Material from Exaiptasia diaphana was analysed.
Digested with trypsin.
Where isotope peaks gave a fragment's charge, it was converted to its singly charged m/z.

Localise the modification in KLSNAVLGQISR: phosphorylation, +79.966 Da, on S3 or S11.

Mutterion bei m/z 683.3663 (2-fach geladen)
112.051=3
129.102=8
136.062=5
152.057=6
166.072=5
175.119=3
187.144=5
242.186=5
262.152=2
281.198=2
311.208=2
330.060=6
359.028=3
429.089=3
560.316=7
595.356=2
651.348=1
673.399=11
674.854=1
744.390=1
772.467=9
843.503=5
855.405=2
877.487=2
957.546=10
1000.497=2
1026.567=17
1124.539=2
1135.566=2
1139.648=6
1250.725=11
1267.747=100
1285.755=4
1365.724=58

The site is S3: KLS(ph)NAVLGQISR. It is S3, and not S11, that fits y6 at 673.399, y7 at 772.467 and y9 at 957.546.

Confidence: very high, 99%
What each peak is: 175.119: y1, 242.186: b2, 262.152: y2, 311.208: b3-H3PO4, 560.316: y5, 595.356: b6-H3PO4, 673.399: y6, 674.854: precursor-NH3²⁺, 772.467: y7, 843.503: y8, 957.546: y9, 1026.567: y10-H3PO4, 1124.539: y10, 1139.648: y11-H3PO4, 1365.724: precursor